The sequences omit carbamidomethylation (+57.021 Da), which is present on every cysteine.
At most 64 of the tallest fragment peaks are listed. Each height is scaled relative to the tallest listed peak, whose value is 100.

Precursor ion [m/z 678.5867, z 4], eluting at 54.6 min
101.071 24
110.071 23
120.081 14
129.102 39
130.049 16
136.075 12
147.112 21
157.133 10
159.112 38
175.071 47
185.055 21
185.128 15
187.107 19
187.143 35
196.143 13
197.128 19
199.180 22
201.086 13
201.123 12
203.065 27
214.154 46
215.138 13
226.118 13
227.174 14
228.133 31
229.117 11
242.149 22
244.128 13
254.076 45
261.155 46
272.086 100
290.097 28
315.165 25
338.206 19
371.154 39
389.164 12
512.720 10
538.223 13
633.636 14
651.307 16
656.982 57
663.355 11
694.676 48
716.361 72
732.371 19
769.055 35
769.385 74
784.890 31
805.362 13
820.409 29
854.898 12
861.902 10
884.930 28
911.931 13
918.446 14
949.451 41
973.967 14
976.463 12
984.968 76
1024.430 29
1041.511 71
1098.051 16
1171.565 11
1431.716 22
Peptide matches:
- DSSVQILAEEAHPLDRFDEQAVNK: near certain, 99%
Modifications: none
Elemental formula: C116H183N33O42
Mass error: -0.8 ppm
Neutral mass: 2710.318 Da
Peak assignments: 101.071 [immonium Q], 110.071 [immonium H], 120.081 [immonium F], 129.102 [y1-H2O], 147.112 [y1], 157.133 [int(LA-CO)], 159.112 [int(SV-CO)], 175.071 [a2], 185.055 [b2-H2O], 185.128 [int(LA)], 187.107 [int(SV)], 199.180 [int(IL-CO)], 201.086 [int(AE)], 201.123 [int(LD-CO)], 203.065 [b2], 214.154 [int(QI-CO)], 227.174 [int(IL)], 228.133 [int(VQ)], 229.117 [int(LD)], 242.149 [int(QI)], 244.128 [y2-NH3], 261.155 [y2], 272.086 [b3-H2O], 290.097 [b3], 315.165 [int(SVQ)], 371.154 [b4-H2O], 389.164 [b4], 656.982 [y17³⁺], 694.676 [y18³⁺], 716.361 [y12²⁺], 732.371 [y19³⁺], 784.890 [y13²⁺], 820.409 [y14²⁺], 884.930 [y15²⁺], 949.451 [y16²⁺], 976.463 [y17-NH3²⁺], 984.968 [y17²⁺], 1041.511 [y18²⁺], 1098.051 [y19²⁺], 1431.716 [y12]

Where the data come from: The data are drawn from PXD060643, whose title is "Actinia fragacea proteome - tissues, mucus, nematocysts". The sample was prepared from Actinia fragacea. Conditions of this sample: extract: SDT buffer protein extract, trypsin digest. The protein sample was treated with trypsin for digestion. Instrument used: Q Exactive HF. Fragmentation used: HCD.